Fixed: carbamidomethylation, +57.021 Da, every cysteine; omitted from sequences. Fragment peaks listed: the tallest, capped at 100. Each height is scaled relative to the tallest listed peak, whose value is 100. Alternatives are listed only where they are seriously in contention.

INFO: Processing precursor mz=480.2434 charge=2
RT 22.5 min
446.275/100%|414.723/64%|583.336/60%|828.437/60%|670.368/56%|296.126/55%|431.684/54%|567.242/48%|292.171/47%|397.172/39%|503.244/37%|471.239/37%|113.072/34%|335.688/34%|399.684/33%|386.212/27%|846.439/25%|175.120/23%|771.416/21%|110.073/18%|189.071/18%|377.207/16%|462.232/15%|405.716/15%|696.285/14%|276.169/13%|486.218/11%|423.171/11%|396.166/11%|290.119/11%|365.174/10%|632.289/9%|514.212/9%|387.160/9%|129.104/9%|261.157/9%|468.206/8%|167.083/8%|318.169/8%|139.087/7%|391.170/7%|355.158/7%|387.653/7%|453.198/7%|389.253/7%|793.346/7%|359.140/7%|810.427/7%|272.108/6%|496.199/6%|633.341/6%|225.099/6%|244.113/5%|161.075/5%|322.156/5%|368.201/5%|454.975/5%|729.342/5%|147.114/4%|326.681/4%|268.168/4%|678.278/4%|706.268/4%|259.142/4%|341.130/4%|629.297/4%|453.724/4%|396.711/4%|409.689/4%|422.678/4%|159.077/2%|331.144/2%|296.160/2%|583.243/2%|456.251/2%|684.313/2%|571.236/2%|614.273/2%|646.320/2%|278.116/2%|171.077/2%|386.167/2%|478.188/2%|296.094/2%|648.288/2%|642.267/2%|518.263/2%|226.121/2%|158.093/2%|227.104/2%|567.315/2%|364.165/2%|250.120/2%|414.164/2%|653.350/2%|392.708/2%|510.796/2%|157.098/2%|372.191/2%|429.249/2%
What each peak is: 175.120 is y1 | 276.169 is y2 | 389.253 is y3 | 446.275 is y4 | 583.336 is y5 | 292.171 is y5²⁺ | 670.368 is y6 | 335.688 is y6²⁺ | 771.416 is y7 | 386.212 is y7²⁺ | 828.437 is y8 | 414.723 is y8²⁺ | 189.071 is b2 | 290.119 is b3 | 514.212 is b5 | 571.236 is b6 | 684.313 is b7 | 158.093 is y1-NH3 | 259.142 is y2-NH3 | 429.249 is y4-NH3 | 326.681 is y6-H2O²⁺ | 377.207 is y7-H2O²⁺ | 810.427 is y8-H2O | 405.716 is y8-H2O²⁺ | 272.108 is b3-H2O | 359.140 is b4-H2O | 496.199 is b5-H2O | 161.075 is a2 | 486.218 is a5 | 471.239 is precursor-H2O²⁺ | 159.077 is int. GT | 225.099 is int. SH | 110.073 is immonium H
Candidates:
- MGTSHGITR: 0.99
Monoisotopic mass: 958.4654 Da; Intensity explained: 53%; Species: Homo sapiens; Measured neutral mass: 958.472 Da; Stretches of unproven order: none

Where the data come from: Source organism: Homo sapiens. Fragmentation was done with HCD.